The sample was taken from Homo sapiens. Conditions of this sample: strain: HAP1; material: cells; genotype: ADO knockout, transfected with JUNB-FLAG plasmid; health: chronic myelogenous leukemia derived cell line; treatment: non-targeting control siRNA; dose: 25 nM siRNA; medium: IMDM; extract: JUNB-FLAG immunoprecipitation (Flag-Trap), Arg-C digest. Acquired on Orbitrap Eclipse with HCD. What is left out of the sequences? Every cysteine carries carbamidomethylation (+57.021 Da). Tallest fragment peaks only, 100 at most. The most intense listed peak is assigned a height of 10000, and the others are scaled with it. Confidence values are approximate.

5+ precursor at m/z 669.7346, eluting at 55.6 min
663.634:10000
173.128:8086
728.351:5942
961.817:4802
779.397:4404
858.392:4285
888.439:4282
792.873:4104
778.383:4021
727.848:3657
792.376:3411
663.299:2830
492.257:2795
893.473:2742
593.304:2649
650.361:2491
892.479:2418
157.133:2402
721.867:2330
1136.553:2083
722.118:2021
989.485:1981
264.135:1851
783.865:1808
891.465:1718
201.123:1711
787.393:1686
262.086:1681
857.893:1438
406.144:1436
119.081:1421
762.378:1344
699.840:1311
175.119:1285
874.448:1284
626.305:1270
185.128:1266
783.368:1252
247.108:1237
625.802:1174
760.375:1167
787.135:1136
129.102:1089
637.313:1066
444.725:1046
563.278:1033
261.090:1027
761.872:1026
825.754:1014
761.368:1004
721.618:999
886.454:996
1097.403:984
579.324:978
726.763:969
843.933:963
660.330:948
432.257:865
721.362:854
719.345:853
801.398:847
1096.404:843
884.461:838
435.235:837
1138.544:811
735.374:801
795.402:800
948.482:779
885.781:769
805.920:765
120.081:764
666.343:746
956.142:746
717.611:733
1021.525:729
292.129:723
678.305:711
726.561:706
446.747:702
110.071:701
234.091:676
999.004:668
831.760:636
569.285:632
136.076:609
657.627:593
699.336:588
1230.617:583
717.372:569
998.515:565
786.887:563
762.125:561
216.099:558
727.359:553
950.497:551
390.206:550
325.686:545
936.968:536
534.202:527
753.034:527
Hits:
- TVTCPMSGKPLRMSDLTPVHFTPLDSSVDR [high]
PTMs: only the fixed ones
Calculated monoisotopic mass: 3343.6363 Da
Mass error: +0.1 ppm
Share of listed intensity explained: 20%
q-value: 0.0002
From protein: Nitric oxide synthase-interacting protein (NOSIP, Q9Y314)
Protein positions: 182-211
Taxon: Homo sapiens
Order not fixed by the main ion series: T1-V2, T3-C4, P5-M6, S7-T17, P18-V19, P23-L24, S26-D29
Peak labels: 110.071 is Imm-H, 120.081 is Imm-F, 173.128 is a2, 175.119 is y1, 201.123 is b2, 444.725 is y8^2+, 563.278 is y5, 637.313 is y11^2+, 678.305 is y6, 721.362 is b13-H2O^2+, 735.374 is y13^2+, 885.781 is y24^3+, 888.439 is y8, 961.817 is y26^3+, 989.485 is y9, 1136.553 is y10
Probable second peptide in the scan: ALSQGVESVKKEIDDSVLGQTGPYR/4 at m/z 669.85, with 185.128 is b2, 435.235 is y3, 492.257 is y4, 593.304 is y5, 778.383 is y7, 891.465 is y8